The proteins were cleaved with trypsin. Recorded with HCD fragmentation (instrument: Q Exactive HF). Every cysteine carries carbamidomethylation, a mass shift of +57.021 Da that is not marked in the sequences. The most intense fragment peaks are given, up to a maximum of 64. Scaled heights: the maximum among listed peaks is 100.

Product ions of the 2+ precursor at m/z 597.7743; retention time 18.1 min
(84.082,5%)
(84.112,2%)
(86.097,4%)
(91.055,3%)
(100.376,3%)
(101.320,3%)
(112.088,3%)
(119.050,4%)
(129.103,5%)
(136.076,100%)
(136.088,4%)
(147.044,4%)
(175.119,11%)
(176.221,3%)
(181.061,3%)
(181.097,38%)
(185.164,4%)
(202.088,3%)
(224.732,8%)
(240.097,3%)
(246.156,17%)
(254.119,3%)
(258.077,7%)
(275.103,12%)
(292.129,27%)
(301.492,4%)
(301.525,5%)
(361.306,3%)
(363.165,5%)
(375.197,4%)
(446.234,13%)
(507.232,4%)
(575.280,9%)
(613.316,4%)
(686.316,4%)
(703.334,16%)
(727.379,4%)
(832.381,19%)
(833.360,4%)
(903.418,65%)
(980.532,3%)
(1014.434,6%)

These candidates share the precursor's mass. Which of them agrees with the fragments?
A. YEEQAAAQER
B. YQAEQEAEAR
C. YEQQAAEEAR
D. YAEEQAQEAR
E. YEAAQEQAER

Best fit: B
Ion matches (b and y): 1 for A, 10 for B, 4 for C, 3 for D and 2 for E.

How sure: 0.99
Peak identities: 112.088 is imm. R-NH3, 136.076 is imm. Y, 175.119 is y1, 246.156 is y2, 275.103 is b2-NH3, 292.129 is b2, 363.165 is b3, 375.197 is y3, 446.234 is y4, 507.232 is y9-H2O^2+, 575.280 is y5, 686.316 is y6-NH3, 703.334 is y6, 832.381 is y7, 903.418 is y8